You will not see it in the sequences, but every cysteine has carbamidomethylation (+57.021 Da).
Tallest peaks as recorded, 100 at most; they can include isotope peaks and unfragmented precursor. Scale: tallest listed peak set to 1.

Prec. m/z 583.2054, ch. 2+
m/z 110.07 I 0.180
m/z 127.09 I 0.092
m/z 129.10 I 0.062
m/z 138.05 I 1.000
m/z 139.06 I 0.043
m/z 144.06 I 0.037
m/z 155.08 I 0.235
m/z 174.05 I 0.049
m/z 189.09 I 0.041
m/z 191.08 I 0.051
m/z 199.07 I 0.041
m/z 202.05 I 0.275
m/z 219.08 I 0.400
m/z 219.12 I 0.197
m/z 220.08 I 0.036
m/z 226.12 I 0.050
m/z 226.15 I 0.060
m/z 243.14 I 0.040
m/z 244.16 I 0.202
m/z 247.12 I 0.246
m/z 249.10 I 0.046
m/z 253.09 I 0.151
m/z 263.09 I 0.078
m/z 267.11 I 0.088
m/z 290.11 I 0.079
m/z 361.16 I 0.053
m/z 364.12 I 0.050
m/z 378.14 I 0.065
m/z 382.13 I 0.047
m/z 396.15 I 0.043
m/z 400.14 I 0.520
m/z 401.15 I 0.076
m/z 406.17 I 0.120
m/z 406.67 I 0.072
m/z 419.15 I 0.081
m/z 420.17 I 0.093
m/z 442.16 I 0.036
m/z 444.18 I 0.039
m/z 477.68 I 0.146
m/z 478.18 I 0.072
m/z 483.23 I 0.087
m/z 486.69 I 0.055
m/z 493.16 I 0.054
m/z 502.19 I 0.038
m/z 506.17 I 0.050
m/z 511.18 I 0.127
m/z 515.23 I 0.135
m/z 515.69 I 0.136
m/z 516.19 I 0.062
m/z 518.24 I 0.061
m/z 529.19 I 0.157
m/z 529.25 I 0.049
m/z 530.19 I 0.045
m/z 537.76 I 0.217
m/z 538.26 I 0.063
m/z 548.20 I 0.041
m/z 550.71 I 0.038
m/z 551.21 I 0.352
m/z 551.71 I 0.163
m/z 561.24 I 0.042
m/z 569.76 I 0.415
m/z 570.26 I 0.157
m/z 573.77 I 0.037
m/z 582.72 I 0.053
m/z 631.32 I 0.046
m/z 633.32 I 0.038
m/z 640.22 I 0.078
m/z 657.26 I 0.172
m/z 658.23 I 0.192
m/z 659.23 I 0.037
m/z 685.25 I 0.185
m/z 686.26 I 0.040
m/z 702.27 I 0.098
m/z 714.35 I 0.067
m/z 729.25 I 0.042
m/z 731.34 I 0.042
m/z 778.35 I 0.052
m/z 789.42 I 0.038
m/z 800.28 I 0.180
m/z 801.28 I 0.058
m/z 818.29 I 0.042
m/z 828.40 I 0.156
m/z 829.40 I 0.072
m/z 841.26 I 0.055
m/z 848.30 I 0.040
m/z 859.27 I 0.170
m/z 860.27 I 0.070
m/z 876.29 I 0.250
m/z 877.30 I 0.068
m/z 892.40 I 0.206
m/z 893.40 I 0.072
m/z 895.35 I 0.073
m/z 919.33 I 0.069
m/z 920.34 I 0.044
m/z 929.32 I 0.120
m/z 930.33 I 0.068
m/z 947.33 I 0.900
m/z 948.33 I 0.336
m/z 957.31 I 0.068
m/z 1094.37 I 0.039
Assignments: 263.09 is y2; 400.14 is y3; 529.19 is y4; 658.23 is y5; 876.29 is y6; 947.33 is y7; 1094.37 is y8; 219.08 is b2; 290.11 is b3; 382.13 is y3-H2O; 511.18 is y4-H2O; 640.22 is y5-H2O; 929.32 is y7-H2O; 155.08 is b2-CH4SO; 226.12 is b3-CH4SO; 444.18 is b4-CH4SO; 702.27 is b6-CH4SO; 191.08 is a2; 551.21 is prec-CH4SO²⁺; 378.14 is internal-EEH-H2O; 396.15 is internal-EEH; 419.15 is internal-AW[Dioxidation]E; 548.20 is internal-AW[Dioxidation]EE; 110.07 is Imm-H; 220.08 is b2 iso1; 401.15 is y3 iso1; 530.19 is y4 iso1; 551.71 is prec-CH4SO²⁺ iso1; 659.23 is y5 iso1; 877.30 is y6 iso1; 930.33 is y7-H2O iso1; 948.33 is y7 iso1
Sequence: AM[Oxidation]AW[Dioxidation]EEHDE
Conf.: good, 90%
Modifications: oxidation on M2 and dioxidation on W4
Precursor mass error: -5.8 ppm
Bond coverage: 7 of 8
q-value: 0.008
Precursor neutral mass: 1164.396 Da

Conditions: Cleaved with trypsin. Precursors were fragmented using HCD; instrument: Orbitrap Fusion Lumos.